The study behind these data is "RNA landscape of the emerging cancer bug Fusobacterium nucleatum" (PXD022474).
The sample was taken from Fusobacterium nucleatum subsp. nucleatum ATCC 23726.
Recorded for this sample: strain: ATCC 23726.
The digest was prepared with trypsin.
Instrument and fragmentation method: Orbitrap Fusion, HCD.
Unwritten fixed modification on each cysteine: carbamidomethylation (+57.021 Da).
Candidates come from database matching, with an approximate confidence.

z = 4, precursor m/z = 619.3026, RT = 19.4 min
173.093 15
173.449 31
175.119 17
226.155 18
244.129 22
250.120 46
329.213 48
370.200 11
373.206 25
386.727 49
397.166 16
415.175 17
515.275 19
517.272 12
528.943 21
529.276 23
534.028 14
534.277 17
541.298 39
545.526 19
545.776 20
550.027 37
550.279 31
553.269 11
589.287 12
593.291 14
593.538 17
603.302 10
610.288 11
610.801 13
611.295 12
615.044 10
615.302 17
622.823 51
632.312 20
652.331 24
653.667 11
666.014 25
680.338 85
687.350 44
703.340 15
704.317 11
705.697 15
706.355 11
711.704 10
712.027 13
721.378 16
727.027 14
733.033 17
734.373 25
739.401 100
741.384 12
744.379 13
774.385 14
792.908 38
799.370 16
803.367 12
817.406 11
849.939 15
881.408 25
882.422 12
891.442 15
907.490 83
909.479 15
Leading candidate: NYHTLM[Oxidation]NPKDSQAADDQVRVR
Probability: 0.99
Next best: none close
Formula: C102H164N34O36S | Calculated monoisotopic mass: 2473.1768 Da | Share of listed intensity explained: 43% | From protein: Major outer membrane protein (HMPREF0397_1003, D5RCR8) | Protein positions: 114-134 | Measured neutral mass: 2473.181 Da | Order not shown by the fragments: N1-Y2, L5-M6, S11-Q12, A13-D15, Q17-V20
Fragment matches: 175.119 (y1); 250.120 (a2); 329.213 (y5 2+); 386.727 (y6 2+); 397.166 (b3-H2O); 415.175 (b3); 515.275 (y9 2+); 528.943 (y14 3+); 529.276 (y14 3+ M+1); 550.027 (y19 4+); 550.279 (y19 4+ M+1); 603.302 (precursor-CH4SO 4+); 611.295 (b5-H2O); 615.044 (precursor-NH3 4+); 622.823 (y11 2+); 653.667 (y17 3+); 680.338 (y12 2+); 687.350 (y18 3+); 733.033 (y19 3+); 744.379 (y13 2+); 792.908 (y14 2+); 849.939 (y15 2+)